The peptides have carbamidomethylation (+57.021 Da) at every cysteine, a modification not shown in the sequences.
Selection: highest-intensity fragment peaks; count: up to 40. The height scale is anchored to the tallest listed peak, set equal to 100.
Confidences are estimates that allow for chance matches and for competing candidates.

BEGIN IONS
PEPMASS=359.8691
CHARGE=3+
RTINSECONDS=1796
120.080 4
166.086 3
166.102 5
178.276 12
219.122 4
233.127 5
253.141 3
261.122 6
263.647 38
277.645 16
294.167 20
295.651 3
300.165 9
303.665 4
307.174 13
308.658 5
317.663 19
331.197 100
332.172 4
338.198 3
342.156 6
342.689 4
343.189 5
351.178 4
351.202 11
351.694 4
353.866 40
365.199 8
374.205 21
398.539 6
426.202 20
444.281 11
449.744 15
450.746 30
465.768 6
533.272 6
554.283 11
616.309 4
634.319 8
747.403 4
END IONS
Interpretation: FKQETLPSK
Confidence in the match: strong, 90%
Could also be: none close
Modified residues: none | Chemical formula: C49H80N12O15 | Theoretical neutral mass: 1076.5866 Da | Mass error: -1.1 ppm | Share of listed intensity explained: 48% | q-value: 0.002 | Taxon: Homo sapiens | Measured neutral mass: 1076.585 Da | Order not shown by the fragments: K2-E4, P7-K9
Annotated peaks:
| m/z | ion |
|---|---|
| 331.20 | y3 |
| 353.87 | prec-H2O^3+ |
| 374.21 | b6^2+ |
| 317.66 | b5^2+ |
| 444.28 | y4 |
| 634.32 | b5 |
| 365.20 | b6-H2O^2+ |
| 533.27 | b4 |
| 465.77 | y8^2+ |
| 166.10 | y3^2+ |
| 308.66 | b5-H2O^2+ |
| 120.08 | imm F |
| 616.31 | b5-H2O |
| 747.40 | b6 |

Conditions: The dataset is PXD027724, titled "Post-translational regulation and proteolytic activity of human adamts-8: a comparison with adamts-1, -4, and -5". The analysed material came from Homo sapiens. Sample conditions: material: recombinant osteopontin in vitro digest; treatment: ADAMTS8 digestion. Digestion was done with trypsin. Mass spectrometer: Orbitrap Fusion Lumos. Fragmentation method: CID.